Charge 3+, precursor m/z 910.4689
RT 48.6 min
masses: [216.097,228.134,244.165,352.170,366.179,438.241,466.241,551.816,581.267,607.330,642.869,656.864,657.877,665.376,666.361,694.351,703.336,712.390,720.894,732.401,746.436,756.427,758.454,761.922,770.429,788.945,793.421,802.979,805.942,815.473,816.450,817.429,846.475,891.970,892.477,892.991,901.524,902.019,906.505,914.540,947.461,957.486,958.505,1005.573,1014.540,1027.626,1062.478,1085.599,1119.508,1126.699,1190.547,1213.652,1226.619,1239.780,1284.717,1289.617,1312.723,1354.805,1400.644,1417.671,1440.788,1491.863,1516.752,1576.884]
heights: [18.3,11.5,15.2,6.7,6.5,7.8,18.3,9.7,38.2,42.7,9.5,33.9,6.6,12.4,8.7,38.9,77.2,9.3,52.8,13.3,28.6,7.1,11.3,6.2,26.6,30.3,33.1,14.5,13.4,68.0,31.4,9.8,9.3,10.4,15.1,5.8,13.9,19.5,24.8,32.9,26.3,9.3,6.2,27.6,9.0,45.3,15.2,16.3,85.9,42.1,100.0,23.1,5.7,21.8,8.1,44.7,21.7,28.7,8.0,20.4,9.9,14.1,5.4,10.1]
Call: IKEIRESTGAQVQVAGDMLPNSTER
Posterior probability: 0.90
Alternative assignments: n/a
Modifications: none | Share of listed intensity explained: 48% | Cleavages seen: 10 of 24 | Measured neutral mass: 2728.385 Da | Order not fixed by the main ion series: I1-A10, P20-R25
Ion assignments:
| m/z | ion |
|---|---|
| 1190.55 | y11 |
| 1119.51 | y10 |
| 703.34 | y6 |
| 720.89 | b13 2+ |
| 1289.62 | y12 |
| 607.33 | b11 2+ |
| 656.86 | b12 2+ |
| 770.43 | b14 2+ |
| 947.46 | y8 |
| 1213.65 | b11 |
| 1312.72 | b12 |
| 1417.67 | y13 |
| 1085.60 | b10 |
| 1062.48 | y9 |
| 892.48 | b17 2+ M+1 |
| 805.94 | b15 2+ |
| 228.13 | int. QV |
| 891.97 | b17 2+ |
| 1440.79 | b13 |
| 957.49 | b18 2+ |
| 712.39 | b13-NH3 2+ |
| 1400.64 | y13-NH3 |
| 352.17 | y6 2+ |
| 761.92 | b14-NH3 2+ |
| 1516.75 | y14 |
Likely interfering peptide: SQIHDIVLVGGSTRIPK, charge 2, m/z 910.52; its peaks: b2 216.10, y2 244.17, b4 466.24, b5 581.27, b6 694.35, y7 758.45, b7 793.42, y8 815.47, b8 906.51, y9 914.54, b9 1005.57, y10 1027.63, y11 1126.70, y12 1239.78, y13 1354.81, y14 1491.86, b15 1576.88

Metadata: Sample organism: Mus musculus. Enzyme used for proteolysis: trypsin. The spectra come from Q Exactive HF-X, and fragmentation was by HCD.